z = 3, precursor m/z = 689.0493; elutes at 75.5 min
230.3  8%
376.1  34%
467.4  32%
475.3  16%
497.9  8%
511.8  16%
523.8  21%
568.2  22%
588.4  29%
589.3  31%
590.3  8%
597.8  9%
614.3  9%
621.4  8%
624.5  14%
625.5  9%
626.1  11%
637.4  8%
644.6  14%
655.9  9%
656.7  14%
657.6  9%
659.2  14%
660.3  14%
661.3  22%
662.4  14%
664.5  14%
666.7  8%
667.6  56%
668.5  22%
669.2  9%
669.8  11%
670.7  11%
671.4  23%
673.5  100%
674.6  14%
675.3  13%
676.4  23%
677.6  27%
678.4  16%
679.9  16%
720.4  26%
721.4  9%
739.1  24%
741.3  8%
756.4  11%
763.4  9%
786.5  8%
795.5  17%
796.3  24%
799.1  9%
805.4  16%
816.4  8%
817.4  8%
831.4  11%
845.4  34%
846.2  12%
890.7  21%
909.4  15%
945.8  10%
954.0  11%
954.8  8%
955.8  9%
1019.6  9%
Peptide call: [+229.1629]-QYFHQLEK[+42.0106]MNVK[+229.1629]
How sure: 0.99
Mods: a TMT 6/10/11-plex tag on the N-terminus, acetylation on K8 and a TMT 6/10/11-plex tag on K12 | Mass error: +1.4 ppm | Share of listed intensity explained: 36% | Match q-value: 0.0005 | Neutral mass: 2064.126 Da | Stretches of unproven order: Q1-H4
Explained peaks: 376.1 [y1], 467.4 [b5 2+], 475.3 [y2], 523.8 [b6 2+], 588.4 [b7 2+], 589.3 [y3], 590.3 [y3 M+1], 673.5 [b8 2+], 720.4 [y4], 721.4 [y4 M+1], 739.1 [b9 2+], 805.4 [b4], 845.4 [b11 2+], 1019.6 [y6]

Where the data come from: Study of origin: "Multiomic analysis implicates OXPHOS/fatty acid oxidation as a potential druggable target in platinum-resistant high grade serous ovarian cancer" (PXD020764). The sample comes from Homo sapiens. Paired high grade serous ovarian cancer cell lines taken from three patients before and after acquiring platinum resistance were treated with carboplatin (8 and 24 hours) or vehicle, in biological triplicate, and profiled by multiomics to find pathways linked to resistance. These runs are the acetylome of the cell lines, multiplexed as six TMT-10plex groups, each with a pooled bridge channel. Sample details: material: cells; health: high grade serous ovarian cancer; extract: acetyl-lysine peptide enrichment (acetylome); multiplexed conditions: cell line pairs (platinum-sensitive and resistant), carboplatin 8 h, 24 h or vehicle, plus bridge channel. Peptides were produced with trypsin as the protease. Spectra from Orbitrap Fusion, fragmentation method CID. Fragment masses are of low resolution, good to about 0.5 m/z.